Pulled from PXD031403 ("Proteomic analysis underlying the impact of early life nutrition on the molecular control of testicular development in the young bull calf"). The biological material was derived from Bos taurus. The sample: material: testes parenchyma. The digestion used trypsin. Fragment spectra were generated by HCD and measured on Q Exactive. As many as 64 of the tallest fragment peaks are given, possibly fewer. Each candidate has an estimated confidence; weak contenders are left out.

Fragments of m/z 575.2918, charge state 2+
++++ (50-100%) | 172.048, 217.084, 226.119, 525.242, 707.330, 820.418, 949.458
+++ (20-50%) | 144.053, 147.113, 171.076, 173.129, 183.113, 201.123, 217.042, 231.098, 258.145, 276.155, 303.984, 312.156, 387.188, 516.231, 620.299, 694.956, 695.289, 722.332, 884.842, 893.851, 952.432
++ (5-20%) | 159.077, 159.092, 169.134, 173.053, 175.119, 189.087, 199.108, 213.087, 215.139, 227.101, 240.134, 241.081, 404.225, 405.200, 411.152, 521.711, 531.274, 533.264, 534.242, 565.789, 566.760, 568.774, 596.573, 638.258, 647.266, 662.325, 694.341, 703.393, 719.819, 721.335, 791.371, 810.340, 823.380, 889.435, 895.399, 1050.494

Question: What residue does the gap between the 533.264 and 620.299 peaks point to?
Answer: The match is serine (S): gap 87.035, residue mass 87.032.

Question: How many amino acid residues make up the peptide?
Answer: 10 residues in total.

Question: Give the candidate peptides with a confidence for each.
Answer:
#1 VTELSSETQR (almost certain)

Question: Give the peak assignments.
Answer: 175.119 -> y1, 404.225 -> y3, 533.264 -> y4, 620.299 -> y5, 707.330 -> y6, 820.418 -> y7, 949.458 -> y8, 201.123 -> b2, 183.113 -> b2-H2O, 312.156 -> b3-H2O, 173.129 -> a2

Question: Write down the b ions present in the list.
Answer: b2.